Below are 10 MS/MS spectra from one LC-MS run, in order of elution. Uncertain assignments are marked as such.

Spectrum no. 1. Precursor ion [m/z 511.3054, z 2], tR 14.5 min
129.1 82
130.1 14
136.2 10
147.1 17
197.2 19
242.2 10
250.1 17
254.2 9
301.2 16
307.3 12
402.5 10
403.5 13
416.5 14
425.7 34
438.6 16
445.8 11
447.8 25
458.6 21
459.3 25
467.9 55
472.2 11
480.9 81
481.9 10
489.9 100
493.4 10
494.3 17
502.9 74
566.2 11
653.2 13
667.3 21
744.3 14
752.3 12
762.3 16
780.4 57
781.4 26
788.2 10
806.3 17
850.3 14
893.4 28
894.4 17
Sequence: KILTFQGSK
Assignment confidence: 98%
Also possible: none in contention
Molecular formula: C47H80N12O13 | Precursor error: -0.5 ppm | Explained intensity: 27% | Stretches of unproven order: F5-S8
Peak assignments: 129.1: y1-H2O; 147.1: y1; 242.2: b2; 566.2: y5; 667.3: y6; 780.4: y7; 781.4: y7 isotope; 893.4: y8; 894.4: y8 isotope

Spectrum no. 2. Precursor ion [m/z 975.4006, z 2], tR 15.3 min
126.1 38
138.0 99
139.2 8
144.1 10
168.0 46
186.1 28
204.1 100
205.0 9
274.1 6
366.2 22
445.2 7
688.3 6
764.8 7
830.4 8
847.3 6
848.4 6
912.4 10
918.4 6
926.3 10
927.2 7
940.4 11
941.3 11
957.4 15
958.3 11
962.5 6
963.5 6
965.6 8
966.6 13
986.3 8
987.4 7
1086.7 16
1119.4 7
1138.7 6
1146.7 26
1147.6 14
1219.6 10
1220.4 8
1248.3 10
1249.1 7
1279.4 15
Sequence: NSQDIIC[+57.0215]SNAGTC[+57.0215]HC[+57.0215]GR
Assignment confidence: 90%
Also possible: none in contention
Molecular formula: C73H120N28O29S3 | Precursor error: -3.7 ppm | Explained intensity: 9% | Stretches of unproven order: N1-D4, S8-A10, G11-R17
Peak assignments: 445.2: b4; 830.4: y7-NH3; 847.3: y7; 966.6: precursor-H2O++; 1119.4: y10; 1279.4: y11

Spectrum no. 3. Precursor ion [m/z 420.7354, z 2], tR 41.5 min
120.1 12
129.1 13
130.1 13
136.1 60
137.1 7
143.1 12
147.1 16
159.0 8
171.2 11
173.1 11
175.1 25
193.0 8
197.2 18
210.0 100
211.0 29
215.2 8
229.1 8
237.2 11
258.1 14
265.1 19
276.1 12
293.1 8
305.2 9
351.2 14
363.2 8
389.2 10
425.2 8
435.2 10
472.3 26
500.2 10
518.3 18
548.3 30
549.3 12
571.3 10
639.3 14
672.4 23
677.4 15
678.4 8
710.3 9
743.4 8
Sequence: none found

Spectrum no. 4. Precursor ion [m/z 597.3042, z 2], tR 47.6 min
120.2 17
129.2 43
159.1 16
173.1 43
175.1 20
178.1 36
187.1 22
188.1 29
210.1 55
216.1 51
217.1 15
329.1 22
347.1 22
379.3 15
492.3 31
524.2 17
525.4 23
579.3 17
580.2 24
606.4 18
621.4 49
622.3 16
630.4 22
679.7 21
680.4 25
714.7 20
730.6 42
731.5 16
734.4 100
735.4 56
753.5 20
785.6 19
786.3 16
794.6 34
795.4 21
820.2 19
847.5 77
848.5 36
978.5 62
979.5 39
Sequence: SQIMNC[+57.0215]LLSK
Assignment confidence: 90%
Also possible: none in contention
Molecular formula: C49H88N14O16S2 | Precursor error: -0.5 ppm | Explained intensity: 43% | Stretches of unproven order: S1-Q2, N5-L7, L8-K10
Peak assignments: 129.2: y1-H2O; 188.1: a2; 216.1: b2; 329.1: b3; 347.1: y3; 734.4: y6; 735.4: y6 isotope; 847.5: b7; 848.5: b7 isotope; 978.5: y8; 979.5: y8 isotope

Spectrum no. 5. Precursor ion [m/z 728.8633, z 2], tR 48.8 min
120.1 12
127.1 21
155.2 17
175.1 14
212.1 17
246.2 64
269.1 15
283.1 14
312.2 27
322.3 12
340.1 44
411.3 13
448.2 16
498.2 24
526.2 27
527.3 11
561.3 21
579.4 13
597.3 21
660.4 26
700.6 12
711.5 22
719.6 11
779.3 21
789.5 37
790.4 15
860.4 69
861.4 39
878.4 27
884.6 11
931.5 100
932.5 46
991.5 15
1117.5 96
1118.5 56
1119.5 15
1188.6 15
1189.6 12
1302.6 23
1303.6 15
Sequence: no peptide assigned

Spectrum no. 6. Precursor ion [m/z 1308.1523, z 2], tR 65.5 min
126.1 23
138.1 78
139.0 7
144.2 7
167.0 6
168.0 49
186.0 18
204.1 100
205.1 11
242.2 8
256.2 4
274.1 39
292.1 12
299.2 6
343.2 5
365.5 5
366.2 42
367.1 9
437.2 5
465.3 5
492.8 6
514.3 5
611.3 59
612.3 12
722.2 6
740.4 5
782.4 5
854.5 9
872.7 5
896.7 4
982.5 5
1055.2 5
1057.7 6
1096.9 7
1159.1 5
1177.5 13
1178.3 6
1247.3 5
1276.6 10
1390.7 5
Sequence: LQGVEETNIELLVC[+57.0215]NYEPPGNVK
Assignment confidence: 90%
Also possible: none in contention
Molecular formula: C114H183N29O39S | Precursor error: -1.8 ppm | Explained intensity: 22% | Stretches of unproven order: L1-Q2, V4-L12, C14-E17, P19-K23
Peak assignments: 242.2: b2; 299.2: b3; 343.2: y3-NH3; 514.3: y5; 611.3: y6; 612.3: y6 isotope; 854.5: b8-NH3; 1159.1: y20++; 1177.5: y10; 1178.3: y10 isotope; 1276.6: y11

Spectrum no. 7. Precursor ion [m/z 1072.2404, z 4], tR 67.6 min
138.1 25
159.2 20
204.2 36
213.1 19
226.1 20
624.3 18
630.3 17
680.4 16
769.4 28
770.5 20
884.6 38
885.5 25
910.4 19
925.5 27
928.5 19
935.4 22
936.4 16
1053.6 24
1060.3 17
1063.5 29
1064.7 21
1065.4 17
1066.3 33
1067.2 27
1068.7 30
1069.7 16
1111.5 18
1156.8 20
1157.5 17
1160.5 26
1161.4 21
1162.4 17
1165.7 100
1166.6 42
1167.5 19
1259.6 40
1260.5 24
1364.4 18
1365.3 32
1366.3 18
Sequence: AMC[+57.0215]GGELSEPAGVVLSPDWPQSYSPGQDC[+57.0215]VWGVHVQEEK
Assignment confidence: 90%
Also possible: none in contention
Molecular formula: C186H277N49O62S3 | Precursor error: +3.1 ppm | Explained intensity: 43% | Stretches of unproven order: A1-E9, P10-G12, V14-S16, P17-W19, P20-S24, P25-V30, G32-V33, H34-K39
Peak assignments: 159.2: imm. W; 630.3: b13++; 769.4: y6; 884.6: y15++; 910.4: y23+++; 925.5: y8; 935.4: b9; 936.4: b9 isotope; 1111.5: y9; 1156.8: y20-H2O++; 1160.5: b12; 1161.4: b12 isotope; 1165.7: y20++; 1259.6: b13; 1260.5: b13 isotope

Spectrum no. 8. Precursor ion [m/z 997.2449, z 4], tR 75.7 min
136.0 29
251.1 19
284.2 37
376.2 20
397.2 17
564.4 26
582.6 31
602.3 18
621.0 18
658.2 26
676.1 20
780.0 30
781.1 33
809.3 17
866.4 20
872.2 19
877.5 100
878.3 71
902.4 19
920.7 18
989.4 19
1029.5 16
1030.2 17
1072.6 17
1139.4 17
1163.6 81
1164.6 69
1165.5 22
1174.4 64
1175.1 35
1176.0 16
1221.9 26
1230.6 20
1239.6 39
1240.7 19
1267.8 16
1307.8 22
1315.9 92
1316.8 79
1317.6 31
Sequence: SSGTGQGTPFSYSVPGQANEIVLLEAGHEPMELLINDK
Assignment confidence: 60%
Also possible: none in contention
Peak assignments: 136.0: imm. Y; 376.2: y3; 602.3: y5; 658.2: b8-H2O; 676.1: b8; 877.5: y24+++; 902.4: b10-H2O; 989.4: b11-H2O; 1072.6: y9; 1139.4: y20++ or b23++; 1174.4: y21++; 1239.6: b13-H2O; 1240.7: b13-H2O isotope; 1315.9: y24++

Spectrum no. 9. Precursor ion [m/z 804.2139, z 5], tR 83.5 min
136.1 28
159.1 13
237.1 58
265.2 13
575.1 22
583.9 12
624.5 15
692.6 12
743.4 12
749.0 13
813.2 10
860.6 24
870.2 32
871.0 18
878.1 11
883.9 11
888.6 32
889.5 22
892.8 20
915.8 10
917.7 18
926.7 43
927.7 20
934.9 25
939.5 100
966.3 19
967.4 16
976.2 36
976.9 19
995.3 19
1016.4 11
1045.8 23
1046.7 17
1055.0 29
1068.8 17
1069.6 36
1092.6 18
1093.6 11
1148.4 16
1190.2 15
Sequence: TYSVEYLDSSKLAGYLHTLVQNLVNNGYVRDETVR
Assignment confidence: 90%
Also possible: none in contention
Molecular formula: C178H278N48O58 | Precursor error: +1.3 ppm | Explained intensity: 23% | Stretches of unproven order: T1-Y2, S3-Y6, L7-D8, S9-K11, A13-H17, L19-R35
Peak assignments: 136.1: imm. Y; 237.1: a2; 265.2: b2; 743.4: b6 or y19+++; 878.1: y23+++; 915.8: y24+++; 995.3: y17++; 1016.4: y27+++; 1045.8: y18++; 1092.6: y29+++

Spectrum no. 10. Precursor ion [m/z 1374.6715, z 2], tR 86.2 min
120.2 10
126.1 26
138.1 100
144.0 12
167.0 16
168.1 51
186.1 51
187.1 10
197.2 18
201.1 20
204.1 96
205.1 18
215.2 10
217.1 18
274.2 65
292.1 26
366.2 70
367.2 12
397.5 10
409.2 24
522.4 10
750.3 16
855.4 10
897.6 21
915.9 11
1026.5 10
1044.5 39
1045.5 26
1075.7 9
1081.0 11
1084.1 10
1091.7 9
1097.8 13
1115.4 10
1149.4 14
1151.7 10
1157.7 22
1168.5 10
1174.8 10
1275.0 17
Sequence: TVITADFDNDQELEIFFNNIAYR
Assignment confidence: 90%
Also possible: none in contention
Molecular formula: C124H182N30O41 | Precursor error: +7.5 ppm | Explained intensity: 21% | Stretches of unproven order: T1-V2, I3-E14, A21-R23
Peak assignments: 120.2: imm. F; 201.1: b2; 409.2: y3; 522.4: y4; 750.3: y6; 897.6: y7; 1026.5: y8-H2O; 1044.5: y8; 1045.5: y8 isotope; 1157.7: y9

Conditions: Organism(s): Homo sapiens. CSF (1 mL) taken before anesthetic administration, centrifuged within one hour, stored at -80 °C; label-free LC-MS/MS on an Orbitrap Fusion Lumos. Sample conditions: material: cerebrospinal fluid; clinical group: preeclampsia. Digest: trypsin. MS/MS acquired on Orbitrap Fusion Lumos. Low-resolution MS/MS; allow 0.5 m/z on fragment masses.